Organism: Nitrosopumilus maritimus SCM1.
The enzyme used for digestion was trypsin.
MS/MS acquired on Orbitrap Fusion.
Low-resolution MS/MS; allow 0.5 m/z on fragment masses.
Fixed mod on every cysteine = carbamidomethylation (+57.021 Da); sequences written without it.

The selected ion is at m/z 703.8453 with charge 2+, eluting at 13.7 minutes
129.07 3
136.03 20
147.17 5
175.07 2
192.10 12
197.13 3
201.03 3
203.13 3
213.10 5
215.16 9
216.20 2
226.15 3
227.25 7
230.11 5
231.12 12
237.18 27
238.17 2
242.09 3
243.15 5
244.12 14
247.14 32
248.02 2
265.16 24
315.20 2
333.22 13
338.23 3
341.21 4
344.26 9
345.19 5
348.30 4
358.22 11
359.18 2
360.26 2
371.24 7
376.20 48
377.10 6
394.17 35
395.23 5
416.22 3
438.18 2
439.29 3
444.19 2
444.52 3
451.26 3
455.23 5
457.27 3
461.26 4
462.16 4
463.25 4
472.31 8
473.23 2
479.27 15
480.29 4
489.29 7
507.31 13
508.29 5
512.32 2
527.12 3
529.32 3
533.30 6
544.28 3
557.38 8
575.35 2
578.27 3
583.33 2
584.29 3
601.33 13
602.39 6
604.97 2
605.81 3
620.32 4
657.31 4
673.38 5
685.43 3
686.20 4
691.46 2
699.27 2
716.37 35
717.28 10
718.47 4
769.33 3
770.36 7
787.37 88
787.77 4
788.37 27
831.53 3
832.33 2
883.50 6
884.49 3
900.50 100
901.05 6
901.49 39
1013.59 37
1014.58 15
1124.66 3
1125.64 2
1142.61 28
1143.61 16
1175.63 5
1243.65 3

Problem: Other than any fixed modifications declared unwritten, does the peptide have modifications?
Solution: No modifications to list.

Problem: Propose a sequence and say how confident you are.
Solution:
* YTEILADENNPK - 0.99

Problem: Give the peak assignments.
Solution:
147.17	y1
244.12	y2
358.22	y3
472.31	y4
601.33	y5
716.37	y6
787.37	y7
900.50	y8
1013.59	y9
1142.61	y10
265.16	b2
394.17	b3
507.31	b4
620.32	b5
691.46	b6
226.15	y2-H2O
227.25	y2-NH3
341.21	y3-NH3
455.23	y4-NH3
583.33	y5-H2O
584.29	y5-NH3
769.33	y7-H2O
770.36	y7-NH3
883.50	y8-NH3
1124.66	y10-H2O
247.14	b2-H2O
376.20	b3-H2O
489.29	b4-H2O
673.38	b6-H2O
237.18	a2
479.27	a4
359.18	y3 iso1
377.10	b3-H2O iso1
395.23	b3 iso1
473.23	y4 iso1
508.29	b4 iso1
717.28	y6 iso1
884.49	y8-NH3 iso1
1014.58	y9 iso1
1143.61	y10 iso1

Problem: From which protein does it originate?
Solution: Sugar 3,4-ketoisomerase QdtA cupin domain-containing protein (Nmar_0145, A9A1S4), residues 85 to 96.

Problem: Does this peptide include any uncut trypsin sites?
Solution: Count: 0.